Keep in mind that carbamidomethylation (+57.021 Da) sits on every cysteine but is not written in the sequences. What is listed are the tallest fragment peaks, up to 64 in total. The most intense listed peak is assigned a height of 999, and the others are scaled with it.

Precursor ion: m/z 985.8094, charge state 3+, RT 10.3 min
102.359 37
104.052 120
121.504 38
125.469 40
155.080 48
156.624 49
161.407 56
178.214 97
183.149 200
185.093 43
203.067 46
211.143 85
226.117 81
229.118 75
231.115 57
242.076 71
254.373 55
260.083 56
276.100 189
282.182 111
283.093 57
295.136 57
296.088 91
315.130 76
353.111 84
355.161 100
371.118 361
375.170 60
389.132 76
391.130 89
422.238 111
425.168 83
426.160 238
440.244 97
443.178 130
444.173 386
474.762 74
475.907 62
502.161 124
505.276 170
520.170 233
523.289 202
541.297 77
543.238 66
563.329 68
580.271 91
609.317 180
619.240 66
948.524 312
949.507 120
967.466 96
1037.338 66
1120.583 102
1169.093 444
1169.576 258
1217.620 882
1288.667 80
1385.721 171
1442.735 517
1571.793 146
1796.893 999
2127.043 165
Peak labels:
- 563.329: y4
- 948.524: y8
- 474.762: y8(2+)
- 1120.583: y10 +GD
- 1217.620: y11 +P
- 609.317: y11(2+)
- 1288.667: y12 +A
- 1385.721: y13 +P
- 1442.735: y14 +G
- 1571.793: y15 +E
- 1796.893: y18 +PGA
- 389.132: b4
- 520.170: b5 +M
- 371.118: b4-18
- 502.161: b5-18
- 155.080: int(PG)
- 203.067: int(DS)
- 226.117: int(APG)
- 276.100: int(SGM)
- 315.130: int(GAEG)
- 355.161: int(PGAE)
- 391.130: int(DSGM)
- 104.052: immonium M
Call: EDSGMIP[Oxidation]LAGTAPGAEGPAPGDSQAVRPYK, probability 0.65; else EDSGMIPLAGTAP[Oxidation]GAEGPAPGDSQAVRPYK, probability 0.15; else EDSGM[Oxidation]IPLAGTAPGAEGPAPGDSQAVRPYK, probability 0.10
These differ only in where the modification sits.

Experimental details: The digestion used trypsin. The mass spectrometer was Orbitrap Fusion Lumos.